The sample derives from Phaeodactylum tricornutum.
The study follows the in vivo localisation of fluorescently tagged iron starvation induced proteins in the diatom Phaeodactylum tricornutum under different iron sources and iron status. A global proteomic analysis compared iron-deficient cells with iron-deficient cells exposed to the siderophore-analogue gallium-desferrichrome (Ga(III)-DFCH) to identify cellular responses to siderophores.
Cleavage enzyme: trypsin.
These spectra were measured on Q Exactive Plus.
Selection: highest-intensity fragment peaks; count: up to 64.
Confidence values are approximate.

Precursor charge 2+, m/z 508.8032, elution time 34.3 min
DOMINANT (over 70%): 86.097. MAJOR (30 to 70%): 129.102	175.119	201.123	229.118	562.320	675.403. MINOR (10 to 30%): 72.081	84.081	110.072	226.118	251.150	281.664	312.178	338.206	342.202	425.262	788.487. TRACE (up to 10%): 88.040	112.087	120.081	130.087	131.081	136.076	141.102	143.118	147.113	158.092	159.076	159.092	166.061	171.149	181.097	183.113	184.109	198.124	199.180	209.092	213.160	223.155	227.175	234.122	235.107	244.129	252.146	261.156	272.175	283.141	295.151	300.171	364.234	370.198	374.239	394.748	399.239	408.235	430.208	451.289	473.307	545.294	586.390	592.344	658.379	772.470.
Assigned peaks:
immonium L/I: 86.10
a1: 88.04
immonium H: 110.07
immonium R-NH3: 112.09
y1-NH3: 158.09
y1: 175.12
int. LI-CO: 199.18
a2: 201.12
int. LH-CO: 223.16
int. LI: 227.18
b2: 229.12
int. LH: 251.15
y4 2+: 281.66
y2-NH3: 295.15
y2: 312.18
y5 2+: 338.21
b3: 342.20
int. ILH: 364.23
y6 2+: 394.75
y3-NH3: 408.24
y3: 425.26
y7 2+: 451.29
y4-NH3: 545.29
y4: 562.32
b5: 592.34
y5-NH3: 658.38
y5: 675.40
y6: 788.49
Top candidate: DLILHLHR [very strong, 99%]
Mods: none | Molecular formula: C46H77N15O11 | Calculated monoisotopic mass: 1015.5927 Da | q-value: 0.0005 | Protein match: Ribulose bisphosphate carboxylase large chain (rbcL, Q9TK52) | Position in protein: 291-298 | Taxon: Phaeodactylum tricornutum | Precursor neutral mass: 1015.592 Da | Cleavage: one end was not made by the enzyme | Order not shown by the fragments: none